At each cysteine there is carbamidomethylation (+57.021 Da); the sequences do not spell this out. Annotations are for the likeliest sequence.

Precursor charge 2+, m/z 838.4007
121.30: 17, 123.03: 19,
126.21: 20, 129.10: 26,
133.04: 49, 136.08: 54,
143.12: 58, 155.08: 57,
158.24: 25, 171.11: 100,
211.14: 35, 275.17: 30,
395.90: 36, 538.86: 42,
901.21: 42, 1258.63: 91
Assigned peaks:
| m/z | ion |
|---|---|
| 1258.63 | y12 |
| 171.11 | b2 +GL |
| 143.12 | a2 |
| 133.04 | immonium C(cam) |
Possible peptides:
1) GLSCPPGVSPFTM(+15.99)GPR | toss-up, 60%
Observed mass: 1674.787 Da

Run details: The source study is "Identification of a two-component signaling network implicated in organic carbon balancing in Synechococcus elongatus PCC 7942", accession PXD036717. Material from Synechococcus elongatus PCC 7942 = FACHB-805 was analysed. The sample: strain: PCC 7942; material: cells; genotype: sucrose export strain (CscB-SPS); extract: streptavidin-enriched biotinylated proteins; comparison: CikB-APEX2 bait versus parent strain without fusion. The sample was digested using trypsin. Instrument for these spectra: Q Exactive. Note that fragments of known charge are reported as if singly charged.